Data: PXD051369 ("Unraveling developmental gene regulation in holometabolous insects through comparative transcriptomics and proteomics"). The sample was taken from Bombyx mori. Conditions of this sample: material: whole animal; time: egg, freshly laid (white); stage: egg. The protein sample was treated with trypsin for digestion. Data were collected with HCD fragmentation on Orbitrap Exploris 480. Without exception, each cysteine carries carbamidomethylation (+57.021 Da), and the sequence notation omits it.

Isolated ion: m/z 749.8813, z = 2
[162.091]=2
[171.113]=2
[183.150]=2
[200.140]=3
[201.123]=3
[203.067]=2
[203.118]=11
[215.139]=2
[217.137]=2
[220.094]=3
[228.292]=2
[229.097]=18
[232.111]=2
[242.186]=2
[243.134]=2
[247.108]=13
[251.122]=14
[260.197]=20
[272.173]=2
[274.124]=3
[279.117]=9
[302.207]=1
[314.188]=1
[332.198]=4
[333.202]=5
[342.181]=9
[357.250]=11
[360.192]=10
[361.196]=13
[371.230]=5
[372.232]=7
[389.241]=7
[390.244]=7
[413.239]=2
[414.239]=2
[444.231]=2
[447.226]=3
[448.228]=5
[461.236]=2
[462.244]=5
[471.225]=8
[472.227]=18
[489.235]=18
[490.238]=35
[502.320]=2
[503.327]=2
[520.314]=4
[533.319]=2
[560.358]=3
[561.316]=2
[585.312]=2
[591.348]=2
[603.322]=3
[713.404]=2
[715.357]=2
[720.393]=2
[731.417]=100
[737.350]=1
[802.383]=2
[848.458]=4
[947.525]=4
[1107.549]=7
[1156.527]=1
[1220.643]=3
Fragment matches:
ion	m/z
y2 +IK	260.197
y3 +P	357.250
y4 +Y	520.314
y5 +A	591.348
y6 +E	720.393
y7 +Q	848.458
y8 +V	947.525
y9 +C	1107.549
y10 +I	1220.643
b2 +FM	279.117
y2-H2O	242.186
a2	251.122
First choice: FMICVQEAYPIK
Certainty: 90%
Mods: only the fixed ones
Molecular formula: C69H107N15O18S2
Theoretical neutral mass: 1497.7360 Da
Error: +8.0 ppm
Explained intensity: 18%
Backbone bonds with an ion: 9 of 11
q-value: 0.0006
Source protein: Cellular retinaldehyde-binding protein (732889, Q1HQ95)
Protein positions: 186-197
Species: Bombyx mori
Observed mass: 1497.748 Da
Stretches of unproven order: F1-M2, I11-K12